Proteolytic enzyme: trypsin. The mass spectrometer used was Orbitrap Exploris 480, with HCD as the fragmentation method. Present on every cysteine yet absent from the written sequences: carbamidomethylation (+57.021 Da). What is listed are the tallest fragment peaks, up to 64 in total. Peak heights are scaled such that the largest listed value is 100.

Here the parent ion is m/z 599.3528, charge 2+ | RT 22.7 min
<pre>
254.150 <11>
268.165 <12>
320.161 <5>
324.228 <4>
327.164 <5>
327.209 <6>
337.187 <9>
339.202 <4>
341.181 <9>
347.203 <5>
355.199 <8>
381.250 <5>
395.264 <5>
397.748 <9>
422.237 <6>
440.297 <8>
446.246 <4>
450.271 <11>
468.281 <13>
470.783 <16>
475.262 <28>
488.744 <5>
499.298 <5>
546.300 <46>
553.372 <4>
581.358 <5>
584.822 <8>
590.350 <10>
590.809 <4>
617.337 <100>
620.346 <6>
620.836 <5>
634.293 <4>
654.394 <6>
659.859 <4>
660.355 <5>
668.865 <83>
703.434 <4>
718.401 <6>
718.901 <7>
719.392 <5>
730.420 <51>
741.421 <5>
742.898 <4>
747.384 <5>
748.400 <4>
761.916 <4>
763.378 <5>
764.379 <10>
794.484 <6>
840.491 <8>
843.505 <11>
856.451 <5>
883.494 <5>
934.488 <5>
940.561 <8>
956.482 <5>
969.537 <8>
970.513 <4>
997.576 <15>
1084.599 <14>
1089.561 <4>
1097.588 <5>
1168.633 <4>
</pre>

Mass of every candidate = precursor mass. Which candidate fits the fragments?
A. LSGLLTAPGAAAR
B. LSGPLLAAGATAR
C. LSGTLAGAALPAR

Answer B: LSGPLLAAGATAR.

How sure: 99%
Peak assignments:
347.203  y3
475.262  y5
546.300  y6
617.337  y7
730.420  y8
843.505  y9
940.561  y10
470.783  y10^2
997.576  y11
499.298  y11^2
1084.599  y12
355.199  b4
468.281  b5
581.358  b6
337.187  b4-H2O
450.271  b5-H2O
553.372  a6
590.350  precursor-H2O^2
268.165  int GPL
324.228  int PLL
381.250  int GPLL
395.264  int PLLA
Probably co-isolated: GTLSVPAAQEHLTQLTK (3+), giving y6 703.434, y7 840.491, y8 969.537, y9 1097.588, y10 1168.633